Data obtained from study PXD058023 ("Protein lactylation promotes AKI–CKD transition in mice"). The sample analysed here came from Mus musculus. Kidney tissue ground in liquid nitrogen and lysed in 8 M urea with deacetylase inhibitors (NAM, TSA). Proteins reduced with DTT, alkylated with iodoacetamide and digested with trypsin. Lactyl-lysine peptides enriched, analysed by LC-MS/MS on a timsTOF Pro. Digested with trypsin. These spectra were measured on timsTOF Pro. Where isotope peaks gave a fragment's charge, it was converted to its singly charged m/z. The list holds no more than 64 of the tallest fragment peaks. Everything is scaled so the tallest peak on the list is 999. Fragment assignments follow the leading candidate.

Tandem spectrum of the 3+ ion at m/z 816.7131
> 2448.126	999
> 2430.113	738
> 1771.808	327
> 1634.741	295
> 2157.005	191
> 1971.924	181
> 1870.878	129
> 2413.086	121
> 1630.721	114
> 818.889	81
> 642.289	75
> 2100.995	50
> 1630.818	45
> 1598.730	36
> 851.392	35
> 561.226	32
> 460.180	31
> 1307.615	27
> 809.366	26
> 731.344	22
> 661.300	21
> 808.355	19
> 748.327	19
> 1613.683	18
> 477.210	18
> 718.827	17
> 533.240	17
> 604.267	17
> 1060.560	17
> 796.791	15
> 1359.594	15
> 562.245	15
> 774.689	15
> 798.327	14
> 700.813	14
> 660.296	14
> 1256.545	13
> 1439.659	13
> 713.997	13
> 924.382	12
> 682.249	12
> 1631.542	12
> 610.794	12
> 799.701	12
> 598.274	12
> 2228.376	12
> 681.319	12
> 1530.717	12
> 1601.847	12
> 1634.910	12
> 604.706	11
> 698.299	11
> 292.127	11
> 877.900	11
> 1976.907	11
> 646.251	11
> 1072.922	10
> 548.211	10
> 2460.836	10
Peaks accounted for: 1060.560 y9, 610.794 y10²⁺ +C[+57.0215], 1307.615 y11 +S, 718.827 y12²⁺ +E, 1771.808 y15 +ATY, 1870.878 y16 +V, 1971.924 y17 +T, 2157.005 y19 +GQ, 292.127 b2 +QY, 477.210 b4 +GQ, 877.900 y15-NH3²⁺, 460.180 b4-NH3, 561.226 b5-NH3, 660.296 b6-NH3, 731.344 b7-NH3, 2448.126 precursor
Interpretation: QYGQTVATYESC[+57.0215]STAAFK[+86.0368]HGR (doubtful, 30%)
Observed mass: 2447.117 Da